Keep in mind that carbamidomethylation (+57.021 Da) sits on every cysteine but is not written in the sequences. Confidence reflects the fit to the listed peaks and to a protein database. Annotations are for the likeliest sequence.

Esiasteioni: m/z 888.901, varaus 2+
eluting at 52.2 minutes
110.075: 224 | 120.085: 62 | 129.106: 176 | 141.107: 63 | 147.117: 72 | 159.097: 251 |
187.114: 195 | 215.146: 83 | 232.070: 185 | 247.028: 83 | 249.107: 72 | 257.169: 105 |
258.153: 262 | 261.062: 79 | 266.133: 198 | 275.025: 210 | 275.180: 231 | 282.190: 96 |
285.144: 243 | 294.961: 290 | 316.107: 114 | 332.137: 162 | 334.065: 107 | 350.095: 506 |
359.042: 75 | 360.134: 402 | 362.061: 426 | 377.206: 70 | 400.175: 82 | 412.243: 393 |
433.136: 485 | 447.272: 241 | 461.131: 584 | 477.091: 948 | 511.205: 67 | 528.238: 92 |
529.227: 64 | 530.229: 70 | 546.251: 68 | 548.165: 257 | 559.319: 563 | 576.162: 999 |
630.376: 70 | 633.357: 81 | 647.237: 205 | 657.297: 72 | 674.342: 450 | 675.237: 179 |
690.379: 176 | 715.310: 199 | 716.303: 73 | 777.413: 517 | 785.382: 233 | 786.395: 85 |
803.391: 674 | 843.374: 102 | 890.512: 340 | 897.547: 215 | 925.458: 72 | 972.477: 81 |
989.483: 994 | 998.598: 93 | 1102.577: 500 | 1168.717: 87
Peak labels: 657.297 [y5-NH3]
Matches:
  [+43.0058]-EKCDVLWEDFHQK (50%)
  EKCDVLWEDFHQK[+43.0058] (5%)
  something else (45%)

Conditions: Sample organism: Homo sapiens. Spectra were acquired by HCD fragmentation.